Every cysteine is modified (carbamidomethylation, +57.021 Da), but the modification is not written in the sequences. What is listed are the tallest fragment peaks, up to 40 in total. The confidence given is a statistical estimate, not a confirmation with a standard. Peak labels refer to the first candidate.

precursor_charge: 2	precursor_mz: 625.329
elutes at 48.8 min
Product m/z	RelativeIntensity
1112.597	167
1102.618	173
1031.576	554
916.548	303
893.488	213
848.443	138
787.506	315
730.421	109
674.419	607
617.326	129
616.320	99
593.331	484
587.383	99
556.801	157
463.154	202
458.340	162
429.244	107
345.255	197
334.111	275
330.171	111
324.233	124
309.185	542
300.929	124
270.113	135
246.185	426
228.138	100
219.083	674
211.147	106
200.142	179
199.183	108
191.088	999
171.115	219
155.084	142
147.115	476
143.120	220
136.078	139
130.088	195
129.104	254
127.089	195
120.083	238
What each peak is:
  147.115 y1
  246.185 y2
  345.255 y3
  458.340 y4
  587.383 y5
  674.419 y6
  787.506 y7
  916.548 y8
  1031.576 y9
  1102.618 y10
  219.083 b2
  334.111 b3
  463.154 b4
  129.104 y1-H2O
  130.088 y1-NH3
  155.084 b2-CH4SO
  270.113 b3-CH4SO
  191.088 a2
  593.331 p-CH4SO++
  616.320 p-H2O++
  330.171 ELS internal
Best match: M(ox)ADELSELVVK [99%]
Monoisotopic mass: 1248.6272 Da | Cleavages seen: 10 of 10 | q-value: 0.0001 | Taxon: Brochothrix thermosphacta

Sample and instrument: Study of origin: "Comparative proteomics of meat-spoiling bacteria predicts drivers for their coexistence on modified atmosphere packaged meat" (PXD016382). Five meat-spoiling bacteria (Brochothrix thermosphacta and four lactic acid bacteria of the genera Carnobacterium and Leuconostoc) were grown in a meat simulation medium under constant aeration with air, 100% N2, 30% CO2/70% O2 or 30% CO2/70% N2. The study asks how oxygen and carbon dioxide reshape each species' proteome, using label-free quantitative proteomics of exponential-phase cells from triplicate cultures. Experimental condition: material: bacterial cells; medium: meat simulation medium; time: exponential growth phase. Digestion: trypsin. Precursors were fragmented using HCD; instrument: Q Exactive HF-X.